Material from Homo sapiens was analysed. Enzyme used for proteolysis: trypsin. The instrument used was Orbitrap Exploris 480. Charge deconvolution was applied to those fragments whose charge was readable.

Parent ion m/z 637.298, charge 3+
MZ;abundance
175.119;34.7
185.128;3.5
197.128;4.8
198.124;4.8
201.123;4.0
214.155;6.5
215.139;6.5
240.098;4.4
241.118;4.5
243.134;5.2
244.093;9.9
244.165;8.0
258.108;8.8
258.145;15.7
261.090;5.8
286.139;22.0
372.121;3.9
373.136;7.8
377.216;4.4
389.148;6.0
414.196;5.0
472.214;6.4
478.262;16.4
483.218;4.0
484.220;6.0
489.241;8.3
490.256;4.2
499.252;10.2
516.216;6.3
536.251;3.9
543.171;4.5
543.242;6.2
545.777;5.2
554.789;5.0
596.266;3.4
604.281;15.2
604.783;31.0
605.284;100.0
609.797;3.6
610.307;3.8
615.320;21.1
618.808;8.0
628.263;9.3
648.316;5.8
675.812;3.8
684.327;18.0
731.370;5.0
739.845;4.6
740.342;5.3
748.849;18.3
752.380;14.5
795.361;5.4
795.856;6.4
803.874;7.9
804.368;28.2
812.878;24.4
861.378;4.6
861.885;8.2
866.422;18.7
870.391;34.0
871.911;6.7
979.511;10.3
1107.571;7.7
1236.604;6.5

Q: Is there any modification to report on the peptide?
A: Yes, list carbamidomethylation on the N-terminus.

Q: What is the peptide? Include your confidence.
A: {"[+57.0215]-LDQEMEQLNHHTTTR": 0.85}

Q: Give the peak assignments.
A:
- y1+, 175.119
- QE-H2O internal, 240.098
- DQ internal, 244.093
- QE internal, 258.108
- a2+, 258.145
- EM internal, 261.090
- b2+, 286.139
- DQE internal, 373.136
- y3+, 377.216
- QEM internal, 389.148
- b3+, 414.196
- y4+, 478.262
- y8++, 490.256
- b4+, 543.242
- y9-NH3++, 545.777
- y10-H2O++, 609.797
- y5+, 615.320
- y10++, 618.808
- y11-NH3++, 675.812
- y11++, 684.327
- y12-H2O++, 739.845
- y12-NH3++, 740.342
- y12++, 748.849
- y6+, 752.380
- y13-H2O++, 803.874
- y13-NH3++, 804.368
- y13++, 812.878
- y14-NH3++, 861.885
- y7+, 866.422
- y14++, 870.391
- y8+, 979.511
- y9+, 1107.571
- y10+, 1236.604

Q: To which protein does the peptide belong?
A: DNA repair protein RAD50 (RAD50, Q92878), residues 521 to 535.

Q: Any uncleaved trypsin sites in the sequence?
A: There are none.

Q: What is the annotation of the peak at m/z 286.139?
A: The ion observed at m/z 286.139 is b2+. It represents the first 2 residues (LD), charge 1+.